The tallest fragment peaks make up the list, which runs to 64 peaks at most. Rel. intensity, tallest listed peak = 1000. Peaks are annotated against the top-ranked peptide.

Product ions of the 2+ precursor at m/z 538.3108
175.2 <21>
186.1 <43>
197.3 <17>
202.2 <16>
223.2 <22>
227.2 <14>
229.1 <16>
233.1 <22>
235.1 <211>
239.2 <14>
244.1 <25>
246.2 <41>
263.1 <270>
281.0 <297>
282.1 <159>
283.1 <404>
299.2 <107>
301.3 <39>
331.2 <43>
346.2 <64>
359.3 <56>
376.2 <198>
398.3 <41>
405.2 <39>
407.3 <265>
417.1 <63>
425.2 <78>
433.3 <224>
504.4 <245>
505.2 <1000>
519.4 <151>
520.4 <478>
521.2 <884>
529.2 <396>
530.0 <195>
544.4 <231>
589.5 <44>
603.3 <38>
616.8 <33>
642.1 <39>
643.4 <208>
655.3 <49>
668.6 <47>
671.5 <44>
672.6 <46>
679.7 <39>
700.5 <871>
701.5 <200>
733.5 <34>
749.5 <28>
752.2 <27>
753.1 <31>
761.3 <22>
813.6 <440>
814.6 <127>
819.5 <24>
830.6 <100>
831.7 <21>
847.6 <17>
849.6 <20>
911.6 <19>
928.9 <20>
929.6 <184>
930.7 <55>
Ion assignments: 359.3: y3, 544.4: y5, 643.4: y6, 700.5: y7, 813.6: y8, 407.3: y8 2+, 263.1: b2, 376.2: b3, 433.3: b4, 589.5: b6, 830.6: b8, 929.6: b9, 911.6: b9-H2O, 235.1: a2, 405.2: a4, 529.2: precursor-H2O 2+, 701.5: y7 isotope, 814.6: y8 isotope, 831.7: b8 isotope, 930.7: b9 isotope
Rank 1: DFLGVGQIVK - confident, 99%
Molecular formula: C50H82N12O14 | Precursor mass error: -0.3 ppm | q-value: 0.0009 | Observed mass: 1074.607 Da

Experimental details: Sample organism: Arabidopsis thaliana. The protein sample was treated with trypsin for digestion. The measurements were made on LTQ Orbitrap Velos. Fragment tolerance: 0.5 m/z.